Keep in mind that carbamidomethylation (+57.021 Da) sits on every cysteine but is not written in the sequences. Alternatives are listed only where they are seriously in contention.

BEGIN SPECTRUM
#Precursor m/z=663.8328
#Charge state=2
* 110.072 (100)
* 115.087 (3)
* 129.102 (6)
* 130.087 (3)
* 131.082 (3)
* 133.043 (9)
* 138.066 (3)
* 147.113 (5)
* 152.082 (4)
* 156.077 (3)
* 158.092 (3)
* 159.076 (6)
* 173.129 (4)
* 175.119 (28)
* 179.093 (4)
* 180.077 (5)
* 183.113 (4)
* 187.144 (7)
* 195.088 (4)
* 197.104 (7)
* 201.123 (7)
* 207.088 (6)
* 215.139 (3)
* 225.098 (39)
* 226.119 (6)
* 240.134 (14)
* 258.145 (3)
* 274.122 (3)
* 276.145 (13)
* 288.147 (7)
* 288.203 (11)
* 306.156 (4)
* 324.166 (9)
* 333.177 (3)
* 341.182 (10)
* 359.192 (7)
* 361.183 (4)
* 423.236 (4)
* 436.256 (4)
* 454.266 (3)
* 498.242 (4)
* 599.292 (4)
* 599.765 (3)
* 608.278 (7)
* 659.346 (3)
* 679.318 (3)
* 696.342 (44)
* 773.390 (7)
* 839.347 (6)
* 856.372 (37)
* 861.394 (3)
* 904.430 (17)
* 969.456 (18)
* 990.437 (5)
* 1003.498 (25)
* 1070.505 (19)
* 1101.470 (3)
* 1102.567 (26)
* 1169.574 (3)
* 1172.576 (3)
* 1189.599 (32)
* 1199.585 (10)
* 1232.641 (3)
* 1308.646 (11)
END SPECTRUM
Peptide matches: {"HSVVMNNQELR": "very high"}
Elemental formula: C54H91N19O18S
Calculated mass: 1325.6510 Da
Mass error: +0.0 ppm
Measured neutral mass: 1325.651 Da
Stretches of unproven order: N7-E9
Interpreted peaks: 110.07 -> imm(H), 225.10 -> b2, 1189.60 -> y10, 175.12 -> y1, 1102.57 -> y9, 1003.50 -> y8, 904.43 -> y7, 288.20 -> y2, 324.17 -> b3, 197.10 -> a2, 773.39 -> y6, 207.09 -> b2-H2O, 423.24 -> b4, 306.16 -> b3-H2O, 1172.58 -> y10-NH3, 659.35 -> y5, 158.09 -> y1-NH3

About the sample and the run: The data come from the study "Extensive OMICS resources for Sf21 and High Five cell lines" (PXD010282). Species in the dataset: Spodoptera frugiperda and Trichoplusia ni. The sample: strain: Sf21; material: cells; extract: tryptic peptides, high pH reversed-phase prefractionated; method: MaxQuant Andromeda peak list, HCD FTMS. Proteins were subjected to digestion with trypsin. Fragment peaks have been charge-reduced to 1+ wherever their charge could be determined.